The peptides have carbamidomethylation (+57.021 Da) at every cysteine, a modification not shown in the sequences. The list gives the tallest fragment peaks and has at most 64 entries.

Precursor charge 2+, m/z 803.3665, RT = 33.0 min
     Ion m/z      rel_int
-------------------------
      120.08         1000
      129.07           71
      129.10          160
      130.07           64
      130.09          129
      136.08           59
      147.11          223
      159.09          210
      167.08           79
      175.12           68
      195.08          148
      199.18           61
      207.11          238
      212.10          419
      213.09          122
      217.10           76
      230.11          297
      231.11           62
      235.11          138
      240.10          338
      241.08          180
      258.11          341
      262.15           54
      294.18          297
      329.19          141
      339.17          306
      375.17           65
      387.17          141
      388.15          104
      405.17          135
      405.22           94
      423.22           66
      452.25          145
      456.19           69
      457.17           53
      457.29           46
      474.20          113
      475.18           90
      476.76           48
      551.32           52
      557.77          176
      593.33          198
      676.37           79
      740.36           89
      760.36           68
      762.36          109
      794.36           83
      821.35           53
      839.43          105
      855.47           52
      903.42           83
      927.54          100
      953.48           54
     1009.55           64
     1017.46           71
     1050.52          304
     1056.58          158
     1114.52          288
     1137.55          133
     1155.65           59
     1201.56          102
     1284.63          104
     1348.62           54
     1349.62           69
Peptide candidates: {"QEFSPNYM[Oxidation]GLEFK": 0.99}
Molecular formula: C73H104N16O23S
Theoretical neutral mass: 1604.7181 Da
Matched intensity: 71%
Protein match: Ephrin-B1 (EFNB1, P98172)
Protein's organism: Homo sapiens
Order not fixed by the main ion series: Q1-E2, G9-L10
Matched peaks: 147.11 y1, 294.18 y2, 423.22 y3, 593.33 y5, 740.36 y6, 903.42 y7, 1017.46 y8, 1114.52 y9, 557.77 y9^2+, 1201.56 y10, 1348.62 y11, 258.11 b2, 129.10 y1-H2O, 130.09 y1-NH3, 405.22 y3-H2O, 676.37 y6-CH4SO, 839.43 y7-CH4SO, 1050.52 y9-CH4SO, 1137.55 y10-CH4SO, 1284.63 y11-CH4SO, 240.10 b2-H2O, 241.08 b2-NH3, 387.17 b3-H2O, 388.15 b3-NH3, 474.20 b4-H2O, 475.18 b4-NH3, 230.11 a2, 794.36 prec-H2O^2+, 207.11 int FS-CO, 212.10 int PN, 217.10 int FS-H2O, 235.11 int FS, 375.17 int PNY, 120.08 immonium F, 136.08 immonium Y, 1349.62 y11 iso1

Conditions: organism=Homo sapiens. Recorded for this sample: material: urine; clinical group: healthy; extract: protein fraction (ultrafiltration retentate, digested); fraction: fraction 3-5; method: LC-MS/MS, Q Exactive. Precursors were fragmented using HCD.